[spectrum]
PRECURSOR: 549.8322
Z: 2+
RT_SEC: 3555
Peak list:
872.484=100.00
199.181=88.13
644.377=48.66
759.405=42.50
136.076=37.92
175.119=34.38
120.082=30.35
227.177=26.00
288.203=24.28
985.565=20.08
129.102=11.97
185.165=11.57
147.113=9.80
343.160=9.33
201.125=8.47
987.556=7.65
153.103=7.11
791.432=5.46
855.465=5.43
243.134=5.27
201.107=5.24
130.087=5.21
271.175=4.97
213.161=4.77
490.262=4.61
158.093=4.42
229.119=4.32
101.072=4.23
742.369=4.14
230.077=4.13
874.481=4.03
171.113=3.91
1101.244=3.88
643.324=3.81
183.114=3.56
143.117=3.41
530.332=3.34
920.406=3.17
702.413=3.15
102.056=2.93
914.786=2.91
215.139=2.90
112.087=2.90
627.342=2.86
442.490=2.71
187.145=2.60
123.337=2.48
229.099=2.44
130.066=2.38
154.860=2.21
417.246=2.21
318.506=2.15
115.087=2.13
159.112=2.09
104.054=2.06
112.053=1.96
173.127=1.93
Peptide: ILLDNLELR
Assignment confidence: very strong
Chemical formula: C49H87N13O15
Calculated monoisotopic mass: 1097.6445 Da
Share of listed intensity explained: 69%
Cleavages seen: 8 of 8
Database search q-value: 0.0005
Precursor neutral mass: 1097.650 Da
Stretches of unproven order: none
Matched peaks: {"y7": 872.484, "a2": 199.181, "y5": 644.377, "y6": 759.405, "y1": 175.119, "b2": 227.177, "y2": 288.203, "y8": 985.565, "int. LDN": 343.160, "int. LD-CO": 201.125, "y7-NH3": 855.465, "int. LE": 243.134, "y2-NH3": 271.175, "y1-NH3": 158.093, "int. LD": 229.119, "y6-NH3": 742.369, "int. DN": 230.077, "y4": 530.332, "Imm-E": 102.056, "int. LE-CO": 215.139, "Imm-R-NH3": 112.087, "y5-NH3": 627.342, "y3": 417.246}

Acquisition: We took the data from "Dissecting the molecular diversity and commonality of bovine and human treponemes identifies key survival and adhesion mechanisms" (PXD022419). Proteins were subjected to digestion with trypsin. The data come from Q Exactive.